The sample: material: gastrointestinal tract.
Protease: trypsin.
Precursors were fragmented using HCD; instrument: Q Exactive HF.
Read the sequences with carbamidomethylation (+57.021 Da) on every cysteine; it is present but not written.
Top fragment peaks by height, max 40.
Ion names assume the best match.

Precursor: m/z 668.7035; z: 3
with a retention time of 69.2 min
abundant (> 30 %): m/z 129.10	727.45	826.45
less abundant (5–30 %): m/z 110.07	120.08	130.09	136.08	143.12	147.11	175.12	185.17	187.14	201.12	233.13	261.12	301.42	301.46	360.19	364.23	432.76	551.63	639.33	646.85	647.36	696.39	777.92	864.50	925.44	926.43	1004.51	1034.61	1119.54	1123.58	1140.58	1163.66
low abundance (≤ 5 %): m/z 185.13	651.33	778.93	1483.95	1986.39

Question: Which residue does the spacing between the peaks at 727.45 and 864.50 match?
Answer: Here the gap is 137.05, a match for histidine (H) with its residue mass of 137.06.

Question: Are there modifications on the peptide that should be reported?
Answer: Yes, as follows: cyclisation to pyroglutamate on the N-terminus.

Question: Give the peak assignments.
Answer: {"y1 +R": 175.12, "y6": 727.45, "y6^2": 364.23, "y7 +H": 864.50, "y7^2": 432.76, "y9 +GL": 1034.61, "y10 +E": 1163.66, "y11^2 +E": 646.85, "y12^2 +V": 696.39, "y13^2 +Y": 777.92, "y14^2 +P": 826.45, "b10": 1140.58, "b11^2 +H": 639.33, "b10-NH3": 1123.58, "int PY-CO": 233.13, "int PY": 261.12, "int PYV": 360.19, "H immonium": 110.07, "Y immonium": 136.08, "y11^2 isotope": 647.36}

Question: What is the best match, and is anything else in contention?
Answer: [-17.0265]-QLKPYVEEGLHPQTIIR (confident, 99%)

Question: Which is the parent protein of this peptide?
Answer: T-complex protein 1 subunit eta (cct7, Q8JHG7), residues 107 to 123.

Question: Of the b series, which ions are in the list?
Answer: b10 and b11.

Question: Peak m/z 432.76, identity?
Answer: What appears at m/z 432.76 is y7^2, namely the last 7 residues (HPQTIIR), charge 2+.

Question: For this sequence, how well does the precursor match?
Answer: Theoretical m/z = 668.7019, thus error = +2.3 ppm.